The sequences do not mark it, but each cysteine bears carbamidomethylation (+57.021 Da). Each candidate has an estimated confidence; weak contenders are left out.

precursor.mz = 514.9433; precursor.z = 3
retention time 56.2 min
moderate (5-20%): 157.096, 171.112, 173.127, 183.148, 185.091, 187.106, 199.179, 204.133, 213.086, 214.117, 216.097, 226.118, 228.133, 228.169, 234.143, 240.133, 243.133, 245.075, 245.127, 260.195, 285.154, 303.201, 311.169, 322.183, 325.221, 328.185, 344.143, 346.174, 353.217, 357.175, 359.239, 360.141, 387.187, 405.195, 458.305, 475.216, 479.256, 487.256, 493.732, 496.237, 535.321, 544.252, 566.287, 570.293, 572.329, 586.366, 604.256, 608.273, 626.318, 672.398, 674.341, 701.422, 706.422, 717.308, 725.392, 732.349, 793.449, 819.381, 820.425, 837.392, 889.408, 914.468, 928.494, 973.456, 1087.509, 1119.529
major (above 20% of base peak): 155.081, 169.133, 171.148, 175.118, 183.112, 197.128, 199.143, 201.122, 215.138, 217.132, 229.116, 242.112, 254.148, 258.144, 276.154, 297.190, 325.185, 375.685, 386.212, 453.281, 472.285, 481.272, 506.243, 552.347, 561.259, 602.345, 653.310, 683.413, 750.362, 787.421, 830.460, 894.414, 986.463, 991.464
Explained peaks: 204.13 (b4-NH3++), 226.12 (GAP internal), 228.13 (VGA internal), 228.17 (b2), 242.11 (PGS internal), 254.15 (PVG internal), 258.14 (y2-H2O), 276.15 (y2), 325.19 (PVGA internal), 325.22 (b3), 346.17 (PFT internal), 360.14 (TEE internal), 375.69 (y6++), 387.19 (y3-H2O), 405.20 (y3), 475.22 (PFTE internal), 479.26 (PVGAPG internal), 496.24 (y9++), 506.24 (y4), 535.32 (b6-NH3), 552.35 (b6), 604.26 (PFTEE internal), 653.31 (y5), 706.42 (b8), 732.35 (y6-H2O), 750.36 (y6), 793.45 (b9), 819.38 (y7-H2O), 837.39 (y7), 894.41 (y8), 973.46 (y9-H2O), 991.46 (y9), 1119.53 (y11)
Match: VKPVGAPGSPFTEEK
Conf.: 0.99
Modified residues: none
Molecular formula: C70H111N17O22
Precursor error: -0.6 ppm
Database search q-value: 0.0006
Residues whose order the peaks leave open: V1-K2, G5-A6, E14-K15

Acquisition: Proteins were proteolysed with trypsin. Mass spectrometer used: Q Exactive.